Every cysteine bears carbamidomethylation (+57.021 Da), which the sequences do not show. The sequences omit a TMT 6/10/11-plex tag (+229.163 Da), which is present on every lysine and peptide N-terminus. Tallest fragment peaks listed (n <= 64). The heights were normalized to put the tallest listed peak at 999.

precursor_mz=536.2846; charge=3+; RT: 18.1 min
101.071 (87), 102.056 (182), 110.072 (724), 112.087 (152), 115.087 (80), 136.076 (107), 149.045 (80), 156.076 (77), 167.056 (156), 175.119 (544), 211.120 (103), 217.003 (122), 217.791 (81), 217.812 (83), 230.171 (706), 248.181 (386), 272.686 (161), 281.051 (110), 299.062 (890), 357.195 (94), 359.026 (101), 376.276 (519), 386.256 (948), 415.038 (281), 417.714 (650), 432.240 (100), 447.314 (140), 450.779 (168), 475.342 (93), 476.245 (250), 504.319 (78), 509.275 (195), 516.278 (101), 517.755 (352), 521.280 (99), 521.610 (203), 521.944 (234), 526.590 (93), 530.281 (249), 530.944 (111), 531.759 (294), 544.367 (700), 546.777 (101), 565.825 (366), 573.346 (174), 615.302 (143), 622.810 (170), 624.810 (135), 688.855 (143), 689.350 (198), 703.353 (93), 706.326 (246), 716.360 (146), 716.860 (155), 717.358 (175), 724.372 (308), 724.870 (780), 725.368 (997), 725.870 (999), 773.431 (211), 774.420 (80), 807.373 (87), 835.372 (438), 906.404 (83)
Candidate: no confident match
Precursor neutral mass: 1605.832 Da

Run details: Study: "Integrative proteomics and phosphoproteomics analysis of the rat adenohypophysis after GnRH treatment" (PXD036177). The sample analysed here came from Rattus norvegicus. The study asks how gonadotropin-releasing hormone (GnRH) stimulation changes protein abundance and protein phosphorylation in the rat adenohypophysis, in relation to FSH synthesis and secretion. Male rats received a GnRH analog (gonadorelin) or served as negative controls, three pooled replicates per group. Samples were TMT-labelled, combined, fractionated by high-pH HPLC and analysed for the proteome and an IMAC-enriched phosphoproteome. The sample: material: adenohypophysis; multiplexed conditions: negative control and GnRH (gonadorelin) treated. The peptides come from proteins digested with trypsin. Acquired on Q Exactive HF with HCD.